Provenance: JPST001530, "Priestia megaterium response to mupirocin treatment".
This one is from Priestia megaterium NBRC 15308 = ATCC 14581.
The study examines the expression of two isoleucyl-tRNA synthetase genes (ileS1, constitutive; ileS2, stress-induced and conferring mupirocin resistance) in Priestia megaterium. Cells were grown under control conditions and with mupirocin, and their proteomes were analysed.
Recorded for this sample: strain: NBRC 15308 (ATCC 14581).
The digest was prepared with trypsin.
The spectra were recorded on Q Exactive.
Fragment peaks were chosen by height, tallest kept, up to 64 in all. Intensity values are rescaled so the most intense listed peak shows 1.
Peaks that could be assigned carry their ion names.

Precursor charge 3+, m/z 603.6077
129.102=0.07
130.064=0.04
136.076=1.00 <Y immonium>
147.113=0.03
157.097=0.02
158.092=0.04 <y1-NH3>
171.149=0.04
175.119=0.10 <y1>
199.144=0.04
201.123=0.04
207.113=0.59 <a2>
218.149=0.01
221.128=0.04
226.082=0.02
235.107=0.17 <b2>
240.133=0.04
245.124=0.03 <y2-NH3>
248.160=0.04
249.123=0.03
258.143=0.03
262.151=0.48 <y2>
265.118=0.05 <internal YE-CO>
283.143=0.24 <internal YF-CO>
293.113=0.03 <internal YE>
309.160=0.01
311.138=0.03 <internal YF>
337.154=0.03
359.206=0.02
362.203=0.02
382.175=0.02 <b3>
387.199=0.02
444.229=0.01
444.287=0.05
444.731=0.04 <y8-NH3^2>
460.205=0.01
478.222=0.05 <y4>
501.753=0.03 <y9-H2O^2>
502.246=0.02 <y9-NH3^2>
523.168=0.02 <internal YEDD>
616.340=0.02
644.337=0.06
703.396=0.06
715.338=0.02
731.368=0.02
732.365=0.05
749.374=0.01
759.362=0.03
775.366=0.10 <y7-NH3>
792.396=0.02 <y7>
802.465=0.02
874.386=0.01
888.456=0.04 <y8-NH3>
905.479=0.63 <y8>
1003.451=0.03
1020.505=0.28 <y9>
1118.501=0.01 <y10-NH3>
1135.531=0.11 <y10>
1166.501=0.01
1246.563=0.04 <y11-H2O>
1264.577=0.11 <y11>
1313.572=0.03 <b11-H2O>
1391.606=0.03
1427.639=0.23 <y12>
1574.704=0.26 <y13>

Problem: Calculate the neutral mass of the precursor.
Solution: It comes to 1807.801 Da, via (m/z − 1.00728) × 3.

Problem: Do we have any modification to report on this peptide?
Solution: No, none.

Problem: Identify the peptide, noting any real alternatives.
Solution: AYFYEDDLGTRSESR, 0.99

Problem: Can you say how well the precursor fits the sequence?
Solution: With a calculated m/z of 603.6077, the error comes to 0.0 ppm.

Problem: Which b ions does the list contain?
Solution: b2 and b3.